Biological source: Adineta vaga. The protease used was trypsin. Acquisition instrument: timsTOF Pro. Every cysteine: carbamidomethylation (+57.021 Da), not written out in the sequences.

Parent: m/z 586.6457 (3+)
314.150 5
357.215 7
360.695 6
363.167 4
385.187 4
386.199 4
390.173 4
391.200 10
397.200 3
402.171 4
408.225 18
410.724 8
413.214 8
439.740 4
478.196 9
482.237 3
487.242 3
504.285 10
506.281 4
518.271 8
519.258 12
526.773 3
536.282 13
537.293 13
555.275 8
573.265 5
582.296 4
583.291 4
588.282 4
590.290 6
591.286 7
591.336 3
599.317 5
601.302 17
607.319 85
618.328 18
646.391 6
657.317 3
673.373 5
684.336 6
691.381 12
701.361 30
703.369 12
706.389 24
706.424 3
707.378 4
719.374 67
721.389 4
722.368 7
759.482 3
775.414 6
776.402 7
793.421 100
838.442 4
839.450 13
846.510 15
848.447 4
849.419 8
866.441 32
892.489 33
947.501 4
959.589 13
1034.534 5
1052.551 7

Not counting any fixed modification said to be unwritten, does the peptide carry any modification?
No modifications to list.

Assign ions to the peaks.
408.225 [y3 +NFK], 536.282 [y4 +Q], 607.319 [y5 +A], 706.389 [y6 +V], 793.421 [y7 +S], 892.489 [y8 +V], 701.361 [y12 2+], 357.215 [b3 +KID], 504.285 [b4 +F], 618.328 [b5 +N], 719.374 [b6 +T], 866.441 [b7 +F], 1052.551 [b9 +VS], 526.773 [b9 2+], 391.200 [y3-NH3], 518.271 [y4-H2O], 519.258 [y4-NH3], 590.290 [y5-NH3], 775.414 [y7-H2O], 776.402 [y7-NH3], 601.302 [b5-NH3], 849.419 [b7-NH3], 947.501 [b8-H2O], 1034.534 [b9-H2O], 691.381 [a6], 838.442 [a7], 363.167 [internal FNT], 413.214 [internal VAQN], 478.196 [internal DFNT]

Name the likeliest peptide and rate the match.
{"KIDFNTFVSVAQNFK": 0.99}

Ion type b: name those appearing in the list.
b3, b4, b5, b6, b7 and b9.